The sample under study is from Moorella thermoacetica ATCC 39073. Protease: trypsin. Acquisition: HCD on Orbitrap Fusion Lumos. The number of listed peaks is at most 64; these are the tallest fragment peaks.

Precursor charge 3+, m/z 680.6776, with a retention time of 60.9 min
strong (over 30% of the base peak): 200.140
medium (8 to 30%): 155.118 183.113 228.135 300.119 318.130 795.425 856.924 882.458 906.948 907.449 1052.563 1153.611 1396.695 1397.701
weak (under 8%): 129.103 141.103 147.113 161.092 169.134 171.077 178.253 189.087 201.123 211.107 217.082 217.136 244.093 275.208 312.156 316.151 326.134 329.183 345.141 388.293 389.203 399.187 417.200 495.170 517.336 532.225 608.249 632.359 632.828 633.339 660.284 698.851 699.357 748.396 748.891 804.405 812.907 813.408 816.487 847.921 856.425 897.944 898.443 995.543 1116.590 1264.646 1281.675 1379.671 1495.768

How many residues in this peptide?
The peptide is 18 residues long.

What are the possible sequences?
NITSEVDQTGLSYDELKK [near certain, 99%]

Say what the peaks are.
y1-H2O at 129.103, y1 at 147.113, int. TS-CO at 161.092, int. TS-H2O at 171.077, int. LS-H2O at 183.113, int. TS at 189.087, a2 at 200.140, int. LS at 201.123, b2-NH3 at 211.107, int. SE at 217.082, b2 at 228.135, int. DQ at 244.093, y2 at 275.208, int. TSE-H2O at 300.119, b3-NH3 at 312.156, int. SEV at 316.151, int. TSE at 318.130, b3 at 329.183, int. DQT at 345.141, y3 at 388.293, b4-NH3 at 399.187, int. TSEV at 417.200, int. SYDE at 495.170, y4 at 517.336, y5 at 632.359, y11-NH3^2+ at 632.828, y12^2+ at 698.851, y12^2+ isotope at 699.357, y6 at 795.425, y14^2+ at 812.907, y14^2+ isotope at 813.408, y15^2+ at 856.425, y15^2+ isotope at 856.924, y7 at 882.458, y16-H2O^2+ at 897.944, y16-NH3^2+ at 898.443, y16^2+ at 906.948, y8 at 995.543, y9 at 1052.563, y10 at 1153.611, y11-NH3 at 1264.646, y11 at 1281.675, y12-NH3 at 1379.671, y12 at 1396.695, y12 isotope at 1397.701, y13 at 1495.768

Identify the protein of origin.
Predicted D-glycerate permease (Moth_0895, Q2RK27), residues 216 to 233 (other genes whose proteins hold it: 1).

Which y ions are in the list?
y1, y2, y3, y4, y5, y6, y7, y8, y9, y10, y11, y12, y13, y14, y15 and y16.